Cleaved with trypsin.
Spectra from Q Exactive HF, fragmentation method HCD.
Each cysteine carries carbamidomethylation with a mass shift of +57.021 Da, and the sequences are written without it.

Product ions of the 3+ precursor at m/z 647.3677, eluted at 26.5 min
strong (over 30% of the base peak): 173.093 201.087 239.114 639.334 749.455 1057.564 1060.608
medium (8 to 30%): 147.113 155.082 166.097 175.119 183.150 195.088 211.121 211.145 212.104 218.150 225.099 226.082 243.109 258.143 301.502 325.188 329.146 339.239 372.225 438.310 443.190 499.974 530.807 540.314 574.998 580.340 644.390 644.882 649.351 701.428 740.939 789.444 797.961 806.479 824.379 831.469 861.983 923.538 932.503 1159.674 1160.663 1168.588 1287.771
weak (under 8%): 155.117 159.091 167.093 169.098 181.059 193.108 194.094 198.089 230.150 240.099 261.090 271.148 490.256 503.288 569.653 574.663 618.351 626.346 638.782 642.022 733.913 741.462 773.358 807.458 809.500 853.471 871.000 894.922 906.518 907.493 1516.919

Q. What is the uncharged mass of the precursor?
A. It is 1939.081 Da, since (m/z − 1.00728) × 3 gives that value.

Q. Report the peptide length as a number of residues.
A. The peptide has 18 residues.

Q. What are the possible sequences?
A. AEQNPLKVHNLRPAPGAK
Confidence in the match: 99%

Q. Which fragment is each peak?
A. 147.113 = y1 | 173.093 = a2 | 201.087 = b2 | 218.150 = y2 | 258.143 = y3-NH3 | 325.188 = internal NPL | 329.146 = b3 | 339.239 = internal PLK | 372.225 = y4 | 438.310 = internal PLKV | 443.190 = b4 | 530.807 = y10++ | 540.314 = y6 | 580.340 = y11++ | 644.390 = y12++ | 740.939 = y14-NH3++ | 749.455 = y14++ | 797.961 = y15-NH3++ | 806.479 = y15++ | 809.500 = y8 | 853.471 = b16-NH3++ | 861.983 = b16++ | 906.518 = y9-NH3 | 923.538 = y9 | 1060.608 = y10 | 1159.674 = y11 | 1287.771 = y12

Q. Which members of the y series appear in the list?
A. y1, y2, y4, y6, y8, y9, y10, y11, y12, y14 and y15.